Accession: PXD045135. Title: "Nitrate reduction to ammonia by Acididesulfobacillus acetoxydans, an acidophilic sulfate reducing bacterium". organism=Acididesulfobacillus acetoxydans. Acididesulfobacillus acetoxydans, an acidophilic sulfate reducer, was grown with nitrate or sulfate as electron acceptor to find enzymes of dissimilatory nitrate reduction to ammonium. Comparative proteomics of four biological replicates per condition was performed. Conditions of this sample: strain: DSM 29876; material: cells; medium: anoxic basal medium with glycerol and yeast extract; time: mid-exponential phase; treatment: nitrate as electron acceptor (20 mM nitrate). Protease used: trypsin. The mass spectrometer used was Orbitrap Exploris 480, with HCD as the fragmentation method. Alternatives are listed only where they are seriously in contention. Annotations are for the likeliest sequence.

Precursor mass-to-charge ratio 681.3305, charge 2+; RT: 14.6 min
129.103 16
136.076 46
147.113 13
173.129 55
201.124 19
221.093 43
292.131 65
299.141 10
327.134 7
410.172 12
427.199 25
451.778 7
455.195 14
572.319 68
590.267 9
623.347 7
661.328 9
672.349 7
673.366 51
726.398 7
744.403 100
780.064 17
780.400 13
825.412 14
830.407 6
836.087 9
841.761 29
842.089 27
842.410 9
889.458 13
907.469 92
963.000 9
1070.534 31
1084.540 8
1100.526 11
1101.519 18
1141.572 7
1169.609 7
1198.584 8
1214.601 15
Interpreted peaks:
Imm-Y: 136.076
b2: 221.093
b3: 292.131
YY-28 internal: 299.141
YY internal: 327.134
a4: 427.199
b4: 455.195
y5: 572.319
y6: 673.366
y7-18: 726.398
y7: 744.403
y8-18: 889.458
y8: 907.469
y9: 1070.534
y10: 1141.572
y11: 1198.584
Best candidate: YGAYYATPAQTR
How sure: confident, 99%
Calculated monoisotopic mass: 1360.6412 Da
Error: +3.9 ppm
Intensity explained: 63%
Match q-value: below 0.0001
Protein's organism: Acididesulfobacillus acetoxydans
Residues whose order the peaks leave open: P8-R12